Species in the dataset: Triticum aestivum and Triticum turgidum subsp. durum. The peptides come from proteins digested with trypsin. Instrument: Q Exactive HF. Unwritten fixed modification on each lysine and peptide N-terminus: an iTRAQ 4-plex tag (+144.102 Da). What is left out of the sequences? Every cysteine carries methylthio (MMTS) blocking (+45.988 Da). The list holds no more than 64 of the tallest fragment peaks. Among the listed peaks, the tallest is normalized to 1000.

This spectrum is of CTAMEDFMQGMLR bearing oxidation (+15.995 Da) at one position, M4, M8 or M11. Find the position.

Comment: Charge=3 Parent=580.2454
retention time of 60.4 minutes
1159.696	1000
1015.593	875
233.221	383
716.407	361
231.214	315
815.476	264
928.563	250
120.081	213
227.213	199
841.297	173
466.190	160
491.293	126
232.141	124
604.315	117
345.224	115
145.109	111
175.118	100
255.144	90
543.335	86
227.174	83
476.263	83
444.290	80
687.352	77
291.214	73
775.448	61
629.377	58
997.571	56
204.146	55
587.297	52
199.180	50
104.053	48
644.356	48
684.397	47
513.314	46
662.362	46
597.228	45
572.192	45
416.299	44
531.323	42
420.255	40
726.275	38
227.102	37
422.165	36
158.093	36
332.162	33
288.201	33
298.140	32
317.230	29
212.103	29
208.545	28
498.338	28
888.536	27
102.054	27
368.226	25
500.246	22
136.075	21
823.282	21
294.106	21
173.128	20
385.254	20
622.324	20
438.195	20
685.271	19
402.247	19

The modification resides on M8; written in full, CTAMEDFM(ox)QGMLR. y4 at 476.263 and y5 at 604.315 will fit M8 but will not fit M11. ion(s): b4 at 597.228, b5 at 726.275 and b6 at 841.297 | fits: M8 | does not fit: M4.

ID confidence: firm
Peaks accounted for: imm. F (120.08) | b6 (841.30) | b3 (466.19) | y5 (604.32) | cleaved tag (145.11) | y1 (175.12) | y4 (476.26) | y6-CH4SO (687.35) | y5-NH3 (587.30) | imm. M (104.05) | b4 (597.23) | b5 (726.28) | y1-NH3 (158.09) | y2 (288.20) | imm. E (102.05) | b6-H2O (823.28) | b1 (294.11) | a3 (438.20)